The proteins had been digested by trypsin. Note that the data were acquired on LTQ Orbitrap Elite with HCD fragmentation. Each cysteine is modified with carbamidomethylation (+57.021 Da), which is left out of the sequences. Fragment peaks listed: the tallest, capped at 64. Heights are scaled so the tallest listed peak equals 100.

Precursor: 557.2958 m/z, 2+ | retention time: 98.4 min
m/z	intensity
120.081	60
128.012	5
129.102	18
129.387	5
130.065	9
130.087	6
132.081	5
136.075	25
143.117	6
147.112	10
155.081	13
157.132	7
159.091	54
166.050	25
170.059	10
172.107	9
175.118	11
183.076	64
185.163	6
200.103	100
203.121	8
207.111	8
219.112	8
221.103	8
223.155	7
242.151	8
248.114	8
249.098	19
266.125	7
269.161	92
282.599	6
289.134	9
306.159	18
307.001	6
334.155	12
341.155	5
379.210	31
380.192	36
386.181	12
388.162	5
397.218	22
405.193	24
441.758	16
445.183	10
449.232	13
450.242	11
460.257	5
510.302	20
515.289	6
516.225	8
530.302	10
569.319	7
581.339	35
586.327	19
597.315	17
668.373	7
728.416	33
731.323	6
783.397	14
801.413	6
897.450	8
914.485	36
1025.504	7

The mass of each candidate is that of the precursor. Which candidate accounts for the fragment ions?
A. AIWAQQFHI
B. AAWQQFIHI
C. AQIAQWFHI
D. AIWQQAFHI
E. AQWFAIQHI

Answer: E
The b and y ion matches total 1 for A, 1 for B, 4 for C, 1 for D and 7 for E.

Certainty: 0.99
Peak labels: {"269.161": "y2 +HI", "397.218": "y3 +Q", "510.302": "y4 +I", "581.339": "y5 +A", "914.485": "y7 +WF", "200.103": "b2 +AQ", "386.181": "b3 +W", "379.210": "y3-18", "380.192": "y3-17", "449.232": "y7-17^2+", "183.076": "b2-17", "516.225": "b4-17", "172.107": "a2", "219.112": "int. FA", "242.151": "int. IQ", "266.125": "int. QH", "306.159": "int. WF-28", "334.155": "int. WF", "405.193": "int. WFA", "450.242": "int. AIQH", "460.257": "int. FAIQ", "120.081": "imm(F)", "159.091": "imm(W)"}